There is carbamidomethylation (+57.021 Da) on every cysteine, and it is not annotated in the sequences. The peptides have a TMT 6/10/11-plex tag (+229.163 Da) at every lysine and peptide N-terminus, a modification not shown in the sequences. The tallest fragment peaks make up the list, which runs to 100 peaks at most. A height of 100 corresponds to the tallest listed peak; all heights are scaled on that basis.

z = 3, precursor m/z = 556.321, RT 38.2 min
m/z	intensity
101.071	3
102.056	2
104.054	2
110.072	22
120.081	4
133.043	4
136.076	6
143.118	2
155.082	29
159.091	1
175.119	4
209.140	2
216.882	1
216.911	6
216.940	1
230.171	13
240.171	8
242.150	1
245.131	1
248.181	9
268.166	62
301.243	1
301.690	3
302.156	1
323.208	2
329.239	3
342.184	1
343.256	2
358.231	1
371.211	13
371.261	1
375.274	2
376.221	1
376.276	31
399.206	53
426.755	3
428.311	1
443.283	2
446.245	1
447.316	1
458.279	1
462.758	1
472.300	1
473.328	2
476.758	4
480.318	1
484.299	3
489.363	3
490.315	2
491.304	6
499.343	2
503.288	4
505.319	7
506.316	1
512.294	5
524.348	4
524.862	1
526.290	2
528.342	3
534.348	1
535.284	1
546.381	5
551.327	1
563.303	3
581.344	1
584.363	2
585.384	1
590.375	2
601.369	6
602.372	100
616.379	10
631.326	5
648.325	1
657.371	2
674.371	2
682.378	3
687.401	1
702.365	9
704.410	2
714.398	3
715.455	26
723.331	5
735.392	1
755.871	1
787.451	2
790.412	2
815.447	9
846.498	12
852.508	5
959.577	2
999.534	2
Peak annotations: y1 (175.119); y4 (503.288); y5 (616.379); y6 (715.455); y6++ (358.231); y7 (852.508); y7++ (426.755); b4 (631.326); b5 (702.365); b6 (815.447); b7++ (476.758); b8++ (526.290); y12-NH3++ (682.378); b11-H2O++ (687.401); a5 (674.371); a6 (787.451); imm. Q (101.071); imm. E (102.056); imm. H (110.072); tag ion (230.171)
Possible identities:
#1 GSEQALHVLLNTR, probability 99%
Mods: only the fixed ones | Share of listed intensity explained: 22% | Cleavages seen: 7 of 12 | Measured neutral mass: 1665.941 Da | Order taken from the database: G1-Q4, L10-T12

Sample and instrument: Material from Rattus norvegicus was analysed. Conditions of this sample: material: adenohypophysis; multiplexed conditions: negative control and GnRH (gonadorelin) treated. Proteins were digested with trypsin. Data were collected with HCD fragmentation on Q Exactive HF.